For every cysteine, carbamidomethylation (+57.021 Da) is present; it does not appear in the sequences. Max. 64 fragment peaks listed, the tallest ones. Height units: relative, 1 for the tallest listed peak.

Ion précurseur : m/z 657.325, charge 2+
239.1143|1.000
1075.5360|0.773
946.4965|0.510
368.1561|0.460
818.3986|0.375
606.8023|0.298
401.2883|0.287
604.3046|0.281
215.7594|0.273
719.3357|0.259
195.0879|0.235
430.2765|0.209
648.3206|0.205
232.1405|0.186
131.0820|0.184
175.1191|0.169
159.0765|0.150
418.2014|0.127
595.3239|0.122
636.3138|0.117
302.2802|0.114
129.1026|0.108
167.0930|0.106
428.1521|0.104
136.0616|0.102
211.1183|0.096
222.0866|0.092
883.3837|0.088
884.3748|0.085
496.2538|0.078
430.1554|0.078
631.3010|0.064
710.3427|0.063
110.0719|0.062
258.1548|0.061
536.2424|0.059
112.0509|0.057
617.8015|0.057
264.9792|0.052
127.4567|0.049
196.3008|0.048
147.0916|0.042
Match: THEKVDSVGEGR (0.99)
Modifications: none | Elemental formula: C53H88N18O21 | Backbone bonds with an ion: 9 of 11 | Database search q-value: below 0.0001 | Protein: 2-C-methyl-D-erythritol 2,4-cyclodiphosphate synthase (MCS, D7FSD9) | Location: 143-154 | Stretches of unproven order: S7-V8, G9-E10
Matched peaks:
ion	m/z
immonium H	110.0719
y1	175.1191
a2	211.1183
y2	232.1405
b2	239.1143
b3	368.1561
y4	418.2014
b4	496.2538
b5	595.3239
y6	604.3046
y11^2	606.8023
parent-H2O^2	648.3206
b6	710.3427
y7	719.3357
y8	818.3986
y9	946.4965
y10	1075.5360

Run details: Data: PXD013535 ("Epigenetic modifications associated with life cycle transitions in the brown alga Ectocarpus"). The specimen is from Ectocarpus siliculosus. Sample conditions: strain: Ec32; material: histones from isolated nuclei; extract: acid-extracted histones, SDS-PAGE gel band, protease digest. Digestion enzyme: trypsin. Tandem mass spectra were obtained on Q Exactive HF-X by means of HCD fragmentation.